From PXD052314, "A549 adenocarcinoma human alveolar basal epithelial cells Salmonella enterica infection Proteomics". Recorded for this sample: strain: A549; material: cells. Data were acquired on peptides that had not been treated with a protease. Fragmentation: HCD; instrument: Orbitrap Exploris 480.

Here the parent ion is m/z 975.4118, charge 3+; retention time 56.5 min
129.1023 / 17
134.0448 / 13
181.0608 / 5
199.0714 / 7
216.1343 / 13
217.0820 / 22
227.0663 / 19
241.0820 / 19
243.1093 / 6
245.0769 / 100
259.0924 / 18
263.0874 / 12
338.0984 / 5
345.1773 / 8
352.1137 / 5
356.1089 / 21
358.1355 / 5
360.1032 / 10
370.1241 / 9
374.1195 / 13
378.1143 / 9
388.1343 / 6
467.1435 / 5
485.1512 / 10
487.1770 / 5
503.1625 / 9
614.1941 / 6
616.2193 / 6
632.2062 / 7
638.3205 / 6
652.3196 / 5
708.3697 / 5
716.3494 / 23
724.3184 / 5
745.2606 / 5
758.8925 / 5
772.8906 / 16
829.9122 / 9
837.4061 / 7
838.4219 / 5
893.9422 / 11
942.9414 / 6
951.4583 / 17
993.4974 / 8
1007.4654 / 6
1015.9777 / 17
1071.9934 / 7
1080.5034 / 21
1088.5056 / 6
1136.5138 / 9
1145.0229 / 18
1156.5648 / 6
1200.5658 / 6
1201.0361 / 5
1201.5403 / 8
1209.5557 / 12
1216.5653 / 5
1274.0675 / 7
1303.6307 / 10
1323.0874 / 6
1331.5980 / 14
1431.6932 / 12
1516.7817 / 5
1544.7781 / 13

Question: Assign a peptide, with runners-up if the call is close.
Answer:
* SKESYELRYFQINQDEEEEEDED	near certain, 99%

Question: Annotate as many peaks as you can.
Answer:
* 245.0769 = y2-H2O
* 716.3494 = b11++
* 217.0820 = ES internal
* 356.1089 = DEE-H2O internal
* 1080.5034 = b17++
* 241.0820 = EE-H2O internal
* 259.0924 = EE internal
* 1145.0229 = b18++
* 951.4583 = b15++
* 1015.9777 = b16++
* 772.8906 = b12++
* 1544.7781 = b12
* 134.0448 = y1
* 216.1343 = b2
* 374.1195 = DEE internal
* 263.0874 = y2
* 1431.6932 = b11
* 893.9422 = b14++
* 1303.6307 = b10
* 360.1032 = y3-H2O
* 829.9122 = b13++
* 503.1625 = DEEE internal
* 370.1241 = EEE-H2O internal
* 378.1143 = y3
* 1136.5138 = b18-NH3++
* 993.4974 = b8
* 1201.5403 = b19-NH3++ 13C
* 345.1773 = b3
* 1071.9934 = b17-NH3++
* 1274.0675 = b20++
* 837.4061 = b7
* 199.0714 = ES-H2O internal
* 388.1343 = EEE internal
* 1007.4654 = b16-NH3++
* 1156.5648 = b9
* 942.9414 = b15-NH3++
* 243.1093 = NQ internal
* 652.3196 = b10++
* 487.1770 = NQDE internal
* 358.1355 = NQD internal
* 1201.0361 = b19-NH3++
* 1516.7817 = a12
* 724.3184 = b6

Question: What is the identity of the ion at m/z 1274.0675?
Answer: Peak at m/z 1274.0675, assigned b20++: the first 20 residues (SKESYELRYFQINQDEEEEE), charge 2+.

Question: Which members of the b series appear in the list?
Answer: b2, b3, b6, b7, b8, b9, b10, b11, b12, b13, b14, b15, b16, b17, b18 and b20.

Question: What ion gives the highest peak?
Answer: m/z 245.0769 is assigned as y2-H2O, that is, the last 2 residues (ED), charge 1+ after loss of water.